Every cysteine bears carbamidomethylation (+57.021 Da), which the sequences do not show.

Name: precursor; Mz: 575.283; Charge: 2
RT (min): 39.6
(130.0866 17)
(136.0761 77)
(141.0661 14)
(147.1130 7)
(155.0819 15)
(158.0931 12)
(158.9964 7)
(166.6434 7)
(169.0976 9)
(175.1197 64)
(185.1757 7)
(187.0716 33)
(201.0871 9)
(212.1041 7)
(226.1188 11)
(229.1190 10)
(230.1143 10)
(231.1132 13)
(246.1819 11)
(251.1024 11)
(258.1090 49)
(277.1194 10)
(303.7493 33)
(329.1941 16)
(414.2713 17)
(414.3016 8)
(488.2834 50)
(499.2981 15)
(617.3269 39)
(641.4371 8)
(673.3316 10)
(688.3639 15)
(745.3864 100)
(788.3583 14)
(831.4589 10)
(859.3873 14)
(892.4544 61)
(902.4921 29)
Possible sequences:
* AGEFGAEALER	99%
Modified residues: none
Molecular formula: C49H76N14O18
Theoretical neutral mass: 1148.5462 Da
Matched intensity: 53%
Cleavages seen: 6 of 10
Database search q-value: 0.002
Precursor neutral mass: 1148.551 Da
Cleavage: one end was not made by the enzyme
Interpreted peaks:
  158.0931 y1-NH3
  175.1197 y1
  187.0716 internal-GE
  201.0871 internal-AE
  230.1143 a3
  258.1090 b3
  277.1194 internal-EF
  488.2834 y4
  617.3269 y5
  688.3639 y6
  745.3864 y7
  892.4544 y8

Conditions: Source species: Equus caballus. Recorded for this sample: material: dental pulp of cheek tooth; extract: guanidine hydrochloride extract. Digested with trypsin. The data come from Q Exactive HF.